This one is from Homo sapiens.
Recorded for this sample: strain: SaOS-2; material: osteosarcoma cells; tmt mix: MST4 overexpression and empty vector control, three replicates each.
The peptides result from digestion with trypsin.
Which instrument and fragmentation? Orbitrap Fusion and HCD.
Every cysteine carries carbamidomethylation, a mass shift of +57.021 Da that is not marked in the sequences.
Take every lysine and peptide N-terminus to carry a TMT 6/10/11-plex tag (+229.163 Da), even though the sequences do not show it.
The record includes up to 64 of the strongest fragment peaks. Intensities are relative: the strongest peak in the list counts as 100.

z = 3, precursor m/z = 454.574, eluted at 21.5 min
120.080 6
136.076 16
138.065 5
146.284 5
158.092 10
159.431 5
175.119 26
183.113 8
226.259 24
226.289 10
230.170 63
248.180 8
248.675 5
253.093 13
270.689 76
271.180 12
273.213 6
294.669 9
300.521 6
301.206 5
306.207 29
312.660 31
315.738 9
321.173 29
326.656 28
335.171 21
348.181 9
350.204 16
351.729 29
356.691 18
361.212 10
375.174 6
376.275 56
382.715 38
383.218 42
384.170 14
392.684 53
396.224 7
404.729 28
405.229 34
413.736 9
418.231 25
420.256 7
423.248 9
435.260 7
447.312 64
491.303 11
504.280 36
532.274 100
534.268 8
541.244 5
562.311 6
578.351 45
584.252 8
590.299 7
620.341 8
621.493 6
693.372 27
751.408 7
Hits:
* MGNHDMAK (0.99)
PTMs: only the fixed ones | Calculated mass: 1360.6997 Da | Bonds covered: 7 of 7 | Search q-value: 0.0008 | Protein: Integrator complex subunit 7 (INTS7, Q9NVH2) | Observed mass: 1360.700 Da | Order not fixed by the main ion series: none
Matched peaks: 230.170 = tag ion, 326.656 = b4-NH3(2+), 335.171 = b4(2+), 361.212 = b1, 376.275 = y1, 384.170 = b5-NH3(2+), 392.684 = b5(2+), 418.231 = b2, 447.312 = y2, 504.280 = a3, 532.274 = b3, 578.351 = y3, 693.372 = y4